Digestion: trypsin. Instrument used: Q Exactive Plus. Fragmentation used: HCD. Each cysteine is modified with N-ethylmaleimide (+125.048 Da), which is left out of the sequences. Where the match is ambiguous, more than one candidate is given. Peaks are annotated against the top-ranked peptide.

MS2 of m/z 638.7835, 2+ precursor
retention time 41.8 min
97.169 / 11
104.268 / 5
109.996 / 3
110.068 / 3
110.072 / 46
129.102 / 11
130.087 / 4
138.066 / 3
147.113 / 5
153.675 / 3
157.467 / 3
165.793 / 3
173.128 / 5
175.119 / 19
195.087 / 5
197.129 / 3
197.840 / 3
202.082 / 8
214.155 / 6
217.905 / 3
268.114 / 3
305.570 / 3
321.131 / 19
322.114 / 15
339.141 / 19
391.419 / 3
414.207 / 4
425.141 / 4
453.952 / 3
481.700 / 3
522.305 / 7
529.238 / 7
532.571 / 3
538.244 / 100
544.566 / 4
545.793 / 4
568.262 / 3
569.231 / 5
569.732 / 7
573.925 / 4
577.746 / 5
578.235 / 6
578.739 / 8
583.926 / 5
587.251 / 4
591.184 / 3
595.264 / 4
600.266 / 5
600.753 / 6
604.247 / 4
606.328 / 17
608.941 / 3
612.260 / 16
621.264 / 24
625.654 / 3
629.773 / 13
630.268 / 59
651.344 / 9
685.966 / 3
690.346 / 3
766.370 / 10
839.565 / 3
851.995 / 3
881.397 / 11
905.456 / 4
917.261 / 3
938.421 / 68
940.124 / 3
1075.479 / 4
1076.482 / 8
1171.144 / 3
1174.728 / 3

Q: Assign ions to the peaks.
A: 110.072 (H immonium); 175.119 (y1); 195.087 (internal HG); 202.082 (b2); 321.131 (b3-H2O); 322.114 (b3-NH3); 339.141 (b3); 425.141 (internal HGDD); 522.305 (y4); 529.238 (y9-H2O(2+)); 538.244 (y9(2+)); 595.264 (y10(2+)); 629.773 (parent-H2O(2+)); 630.268 (parent-NH3(2+)); 651.344 (y5); 766.370 (y6); 881.397 (y7); 938.421 (y8); 1075.479 (y9)

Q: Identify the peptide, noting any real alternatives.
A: SNHGDDETFVR
Confidence: 99%

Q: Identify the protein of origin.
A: Pre-mRNA-processing factor 39 (Prp39, Q7KRW8), residues 459 to 469; the same sequence is also encoded elsewhere (other genes: 1).